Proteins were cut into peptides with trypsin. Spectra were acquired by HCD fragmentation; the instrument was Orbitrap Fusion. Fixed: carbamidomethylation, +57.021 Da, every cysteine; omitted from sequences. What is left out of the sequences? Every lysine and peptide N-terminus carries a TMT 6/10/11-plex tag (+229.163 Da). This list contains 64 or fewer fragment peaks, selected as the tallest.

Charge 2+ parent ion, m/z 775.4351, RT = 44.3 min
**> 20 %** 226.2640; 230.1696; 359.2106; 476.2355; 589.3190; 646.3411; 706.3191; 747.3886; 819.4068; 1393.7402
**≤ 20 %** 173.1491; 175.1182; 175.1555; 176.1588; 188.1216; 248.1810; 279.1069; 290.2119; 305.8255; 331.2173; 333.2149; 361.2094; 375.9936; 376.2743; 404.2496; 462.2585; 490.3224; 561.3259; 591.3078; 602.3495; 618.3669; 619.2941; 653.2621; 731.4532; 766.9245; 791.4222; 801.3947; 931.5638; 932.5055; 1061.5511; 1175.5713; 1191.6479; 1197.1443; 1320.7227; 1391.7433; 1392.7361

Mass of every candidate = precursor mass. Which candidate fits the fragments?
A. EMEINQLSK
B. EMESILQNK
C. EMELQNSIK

B.

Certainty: 99%
Peak annotations: 230.1696 intact tag, 331.2173 a1, 359.2106 b1, 376.2743 y1, 462.2585 a2, 490.3224 y2, 591.3078 a3, 618.3669 y3, 619.2941 b3, 706.3191 b4, 731.4532 y4, 766.9245 p-NH3++, 801.3947 b5-H2O, 819.4068 b5, 931.5638 y6, 932.5055 b6, 1191.6479 y8